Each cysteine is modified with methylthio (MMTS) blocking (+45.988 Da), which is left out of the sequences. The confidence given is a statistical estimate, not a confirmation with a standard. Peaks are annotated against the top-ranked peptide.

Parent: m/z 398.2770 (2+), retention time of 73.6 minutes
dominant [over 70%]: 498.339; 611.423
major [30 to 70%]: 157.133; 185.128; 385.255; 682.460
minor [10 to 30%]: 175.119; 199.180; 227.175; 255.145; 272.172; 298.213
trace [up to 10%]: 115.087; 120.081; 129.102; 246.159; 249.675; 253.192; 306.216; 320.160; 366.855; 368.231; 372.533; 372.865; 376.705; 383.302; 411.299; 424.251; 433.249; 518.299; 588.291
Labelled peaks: y1 +R = 175.119, y2 +P = 272.172, y3 +L = 385.255, y4 +I = 498.339, y4(2+) = 249.675, y5 +L = 611.423, y5(2+) = 306.216, y6 +A = 682.460, b2 +LA = 185.128, b3 +L = 298.213, b4 +I = 411.299, y2-NH3 = 255.145, y3-NH3 = 368.231, a2 = 157.133, a4 = 383.302, internal LI-CO = 199.180, internal LI = 227.175
Suggested sequence: LALILPR
Confidence: fairly high, 95%
Other possibilities: n/a
Modified residues: none
Molecular formula: C38H70N10O8
Matched intensity: 95%
Bonds covered: 6 of 6
Order not shown by the fragments: none

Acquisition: Organism(s): Rattus norvegicus. The study asks how a spontaneous nonsense mutation in the Tuft1 gene, found in the BXH6 recombinant inbred rat strain, affects glucose and lipid metabolism. Liver proteomes of four wild-type and four Tuft1 mutant BXH6 rats were compared by label-free DDA proteomics. The sample was digested using trypsin. Fragmentation was carried out by HCD, with Orbitrap Exploris 480 as the instrument.